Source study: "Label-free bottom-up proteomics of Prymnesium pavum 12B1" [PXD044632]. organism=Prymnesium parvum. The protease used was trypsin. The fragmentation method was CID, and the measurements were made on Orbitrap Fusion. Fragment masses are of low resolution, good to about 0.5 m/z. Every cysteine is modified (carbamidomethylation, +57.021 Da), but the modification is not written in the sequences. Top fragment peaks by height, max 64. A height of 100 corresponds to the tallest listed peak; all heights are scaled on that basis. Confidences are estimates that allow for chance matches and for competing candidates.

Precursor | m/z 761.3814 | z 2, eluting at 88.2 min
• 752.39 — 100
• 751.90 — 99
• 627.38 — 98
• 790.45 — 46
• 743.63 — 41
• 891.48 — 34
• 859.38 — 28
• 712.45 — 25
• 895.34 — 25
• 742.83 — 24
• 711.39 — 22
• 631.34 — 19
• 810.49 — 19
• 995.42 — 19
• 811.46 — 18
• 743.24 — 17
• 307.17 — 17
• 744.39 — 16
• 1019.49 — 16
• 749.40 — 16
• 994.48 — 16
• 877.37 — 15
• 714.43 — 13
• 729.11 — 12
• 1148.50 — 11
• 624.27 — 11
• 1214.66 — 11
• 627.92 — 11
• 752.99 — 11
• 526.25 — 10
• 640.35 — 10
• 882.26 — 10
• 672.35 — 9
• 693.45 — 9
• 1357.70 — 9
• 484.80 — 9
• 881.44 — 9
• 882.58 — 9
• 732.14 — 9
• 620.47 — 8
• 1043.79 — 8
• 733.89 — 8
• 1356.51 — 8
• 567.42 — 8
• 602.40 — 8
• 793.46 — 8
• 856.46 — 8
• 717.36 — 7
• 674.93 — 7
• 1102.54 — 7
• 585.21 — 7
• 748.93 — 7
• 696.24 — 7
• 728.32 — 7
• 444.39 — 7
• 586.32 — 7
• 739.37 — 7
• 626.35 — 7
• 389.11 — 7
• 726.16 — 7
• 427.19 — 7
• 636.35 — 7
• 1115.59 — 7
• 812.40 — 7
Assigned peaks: 627.38 y5, 631.34 b5, 640.35 y10++, 752.39 prec-H2O++, 790.45 y6, 877.37 b7-H2O, 891.48 y7, 895.34 b7, 1019.49 y8, 1148.50 y9
Candidates, best first:
1. ELMEQTYPEILR, probability 99%
Modified residues: none
Elemental formula: C67H108N16O22S
Calculated mass: 1520.7545 Da
Bond coverage: 6 of 11
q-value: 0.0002
Taxon: Prymnesium parvum
Measured neutral mass: 1520.748 Da